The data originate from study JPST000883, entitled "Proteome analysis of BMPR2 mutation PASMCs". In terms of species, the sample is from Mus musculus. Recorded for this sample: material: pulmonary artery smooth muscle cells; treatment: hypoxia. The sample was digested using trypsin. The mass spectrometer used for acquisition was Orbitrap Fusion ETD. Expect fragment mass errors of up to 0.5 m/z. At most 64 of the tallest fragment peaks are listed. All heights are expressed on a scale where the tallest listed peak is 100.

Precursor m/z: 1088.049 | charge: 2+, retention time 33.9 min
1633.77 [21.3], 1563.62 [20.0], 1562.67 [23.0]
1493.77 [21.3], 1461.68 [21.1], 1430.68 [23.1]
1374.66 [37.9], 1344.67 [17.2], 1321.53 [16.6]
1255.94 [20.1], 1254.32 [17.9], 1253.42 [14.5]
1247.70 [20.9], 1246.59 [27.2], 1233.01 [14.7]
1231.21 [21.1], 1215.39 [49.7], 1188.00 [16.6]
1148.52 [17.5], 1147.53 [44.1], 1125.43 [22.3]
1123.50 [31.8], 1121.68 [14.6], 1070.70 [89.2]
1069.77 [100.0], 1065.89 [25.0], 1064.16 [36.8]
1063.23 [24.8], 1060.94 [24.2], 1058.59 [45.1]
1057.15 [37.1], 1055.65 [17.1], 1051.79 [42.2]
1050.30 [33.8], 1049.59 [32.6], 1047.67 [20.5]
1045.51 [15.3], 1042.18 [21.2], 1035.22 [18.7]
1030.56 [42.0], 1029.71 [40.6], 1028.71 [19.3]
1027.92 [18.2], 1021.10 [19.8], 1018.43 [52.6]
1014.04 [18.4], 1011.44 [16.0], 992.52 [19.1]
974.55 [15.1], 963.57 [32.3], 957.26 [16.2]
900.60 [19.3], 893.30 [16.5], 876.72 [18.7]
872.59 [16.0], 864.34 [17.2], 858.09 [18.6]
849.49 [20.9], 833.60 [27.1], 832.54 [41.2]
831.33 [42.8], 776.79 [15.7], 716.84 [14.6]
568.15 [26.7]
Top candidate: DALNQATSQVESKQNTELAK
Est. probability: 90%
Chemical formula: C89H151N27O36; Bond coverage: 8 of 19; Source protein: Ribosome-binding protein 1 (Rrbp1, Q99PL5); Residues: 1010-1029; Measured neutral mass: 2174.083 Da
Annotation:
ion	m/z
b10-NH3	1011.44
y9	1018.43
y19^2+	1030.56
y10	1147.53
y10 iso1	1148.52
y11	1246.59
y11 iso1	1247.70
y12	1374.66
y13	1461.68
y14	1562.67
y14 iso1	1563.62
y15	1633.77